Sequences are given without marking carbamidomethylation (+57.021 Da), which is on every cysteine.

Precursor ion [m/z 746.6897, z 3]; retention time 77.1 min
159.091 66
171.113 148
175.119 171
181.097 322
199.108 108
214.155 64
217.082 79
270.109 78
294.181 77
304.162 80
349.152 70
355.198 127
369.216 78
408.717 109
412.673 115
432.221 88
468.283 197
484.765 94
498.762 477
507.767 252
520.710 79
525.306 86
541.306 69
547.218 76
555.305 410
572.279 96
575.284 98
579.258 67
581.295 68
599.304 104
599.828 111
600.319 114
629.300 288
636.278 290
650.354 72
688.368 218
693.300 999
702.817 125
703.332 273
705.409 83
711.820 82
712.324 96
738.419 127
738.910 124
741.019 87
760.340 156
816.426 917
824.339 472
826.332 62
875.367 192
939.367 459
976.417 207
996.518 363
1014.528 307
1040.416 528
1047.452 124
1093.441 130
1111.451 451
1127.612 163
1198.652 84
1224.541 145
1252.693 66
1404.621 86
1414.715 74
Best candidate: IPSAVGYQPTLATDMGGM(ox)QER (0.98)
Modifications: oxidation on M18
Bond coverage: 16 of 20
Order taken from the database: I1-A4, P9-T10
Fragment ions: y6 693.300, b8 816.426, y9 1040.416, y7 824.339, y8 939.367, y10 1111.451, b10-H2O 996.518, internal PT-H2O 181.097, b10 1014.528, y5 636.278, y6-CH4SO 629.300, b7 688.368, y9-CH4SO 976.417, b5 468.283, y8-CH4SO 875.367, y1 175.119, b11 1127.612, y7-CH4SO 760.340, internal AV 171.113, y11 1224.541, y10-H2O 1093.441, internal PSAV 355.198, y13-H2O^2+ 702.817, y10-CH4SO 1047.452, y7^2+ 412.673, internal PT 199.108, internal PTLATD 599.304, internal PSAVGY 575.284, y13^2+ 13C 712.324, y5-CH4SO 572.279, y3 432.221, p-NH3^3+ 741.019, y13-H2O 1404.621, b6 525.306, b12 1198.652, y13^2+ 711.820, y2 304.162, internal TD 217.082, y9^2+ 520.710, b4 369.216, b14 1414.715, internal GYQ 349.152, y4 579.258

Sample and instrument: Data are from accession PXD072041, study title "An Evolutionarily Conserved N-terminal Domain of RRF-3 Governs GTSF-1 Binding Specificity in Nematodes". Organisms in this study: Caenorhabditis briggsae and Pristionchus pacificus. Conditions of this sample: material: whole animals (gravid adults); genotype: wild type; treatment: IgG control (rabbit IgG); time: adult; extract: immunoprecipitation. Enzyme: trypsin. For these measurements the instrument was Q Exactive Plus and fragmentation was done by HCD.